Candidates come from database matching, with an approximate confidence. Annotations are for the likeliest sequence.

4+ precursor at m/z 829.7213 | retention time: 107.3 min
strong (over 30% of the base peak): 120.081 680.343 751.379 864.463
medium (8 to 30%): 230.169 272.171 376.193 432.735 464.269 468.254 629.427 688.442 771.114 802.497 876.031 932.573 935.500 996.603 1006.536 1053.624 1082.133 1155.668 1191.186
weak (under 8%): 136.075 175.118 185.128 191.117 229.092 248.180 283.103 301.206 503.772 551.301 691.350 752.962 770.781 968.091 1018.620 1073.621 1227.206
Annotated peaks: 175.118 y1 +R, 272.171 y2 +P, 629.427 y3 +K(+229.16), 1018.620 y6 +FIE, 688.442 y7(2+) +K(+229.16), 752.962 y8(2+) +E, 802.497 y9(2+) +V, 876.031 y10(2+) +F, 932.573 y11(2+) +L, 968.091 y12(2+) +A, 996.603 y13(2+) +G, 1053.624 y14(2+) +N, 1082.133 y15(2+) +G, 1155.668 y16(2+) +F, 770.781 y16(3+), 1191.186 y17(2+) +A, 301.206 b1 +(+229.16)-A, 464.269 b2 +Y, 551.301 b3 +S, 680.343 b4 +E, 751.379 b5 +A, 864.463 b6 +L, 935.500 b7 +A, 1006.536 b8 +A, 1073.621 y15-NH3(2+), 185.128 internal AL, 229.092 internal GNG, 120.081 immonium F, 136.075 immonium Y, 230.169 tag ion, 771.114 y16(3+) M+1
Suggested sequence: (+229.16)-AYSEALAAFGNGALFVEK(+229.16)FIEK(+229.16)PR, secure, 99%
Modifications: a TMT 6/10/11-plex tag on the N-terminus, a TMT 6/10/11-plex tag on K18 and a TMT 6/10/11-plex tag on K22
Chemical formula: C147[13C]12H246N33[15N]3O40
Calculated monoisotopic mass: 3314.8636 Da
Measured neutral mass: 3314.856 Da
Residues whose order the peaks leave open: F19-E21

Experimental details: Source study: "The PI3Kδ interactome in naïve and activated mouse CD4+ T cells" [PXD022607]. The sample was obtained from Mus musculus. Experimental condition: material: CD4+ T cell blasts; extract: streptavidin affinity purification; mixed: p110δ-AviTag vs control pull-down, unstimulated vs TCR-stimulated. Proteins were subjected to digestion with trypsin. Fragmentation was carried out by HCD, with Q Exactive Plus as the instrument.